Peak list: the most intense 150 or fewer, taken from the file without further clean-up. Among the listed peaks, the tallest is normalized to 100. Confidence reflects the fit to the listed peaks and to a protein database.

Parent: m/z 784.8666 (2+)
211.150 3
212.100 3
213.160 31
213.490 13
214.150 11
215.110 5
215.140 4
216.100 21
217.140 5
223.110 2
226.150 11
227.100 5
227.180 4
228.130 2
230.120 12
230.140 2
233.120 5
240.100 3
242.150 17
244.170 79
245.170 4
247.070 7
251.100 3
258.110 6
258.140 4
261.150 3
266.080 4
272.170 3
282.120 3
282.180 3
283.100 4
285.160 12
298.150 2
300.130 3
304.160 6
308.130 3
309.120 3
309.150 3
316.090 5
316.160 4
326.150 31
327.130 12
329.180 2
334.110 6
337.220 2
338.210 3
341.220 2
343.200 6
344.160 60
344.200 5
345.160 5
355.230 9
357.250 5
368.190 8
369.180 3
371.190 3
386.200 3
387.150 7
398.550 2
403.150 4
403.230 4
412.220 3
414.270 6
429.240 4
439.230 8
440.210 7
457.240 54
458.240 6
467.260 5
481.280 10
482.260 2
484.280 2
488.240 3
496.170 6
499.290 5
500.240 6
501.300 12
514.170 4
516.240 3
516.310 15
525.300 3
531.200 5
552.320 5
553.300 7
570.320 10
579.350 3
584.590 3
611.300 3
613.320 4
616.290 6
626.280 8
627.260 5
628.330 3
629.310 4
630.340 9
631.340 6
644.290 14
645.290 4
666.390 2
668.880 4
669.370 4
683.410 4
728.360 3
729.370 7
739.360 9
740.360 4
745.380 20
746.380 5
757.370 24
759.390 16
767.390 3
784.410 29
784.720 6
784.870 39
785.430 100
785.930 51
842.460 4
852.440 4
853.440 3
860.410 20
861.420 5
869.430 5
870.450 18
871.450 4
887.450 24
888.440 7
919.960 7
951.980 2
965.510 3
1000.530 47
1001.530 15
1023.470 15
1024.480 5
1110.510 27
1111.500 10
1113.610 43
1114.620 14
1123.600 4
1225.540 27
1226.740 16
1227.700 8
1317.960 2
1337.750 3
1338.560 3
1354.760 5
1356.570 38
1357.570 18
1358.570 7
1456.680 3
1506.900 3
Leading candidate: VIMDSYDNDLVER [99%]
Modifications: none
Theoretical neutral mass: 1567.7188 Da
Precursor error: -0.1 ppm
Intensity explained: 20%
Protein: Long-chain-fatty-acid--CoA ligase 1 (Acsl1, P18163)
Location: 226-238
Species: Rattus norvegicus
Specificity: one end was not made by the enzyme
Assigned peaks:
b2 213.16
y2 304.16
y3-NH3 386.20
y3 403.23
y4-NH3 499.29
y4 516.31
y5-H2O 613.32
y6-NH3 728.36
y6 745.38
y6 isotope 746.38
precursor++ 784.87
y7 860.41
y7 isotope 861.42
y8 1023.47
y8 isotope 1024.48
y9 1110.51
y10 1225.54
y11-H2O 1338.56
y11 1356.57
y11 isotope 1357.57
y11 2nd isotope 1358.57

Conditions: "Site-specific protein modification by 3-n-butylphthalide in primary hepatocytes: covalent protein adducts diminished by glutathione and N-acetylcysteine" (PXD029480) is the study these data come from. The sample was obtained from Rattus norvegicus. Cleavage enzyme: trypsin. For these measurements the instrument was Q Exactive HF-X.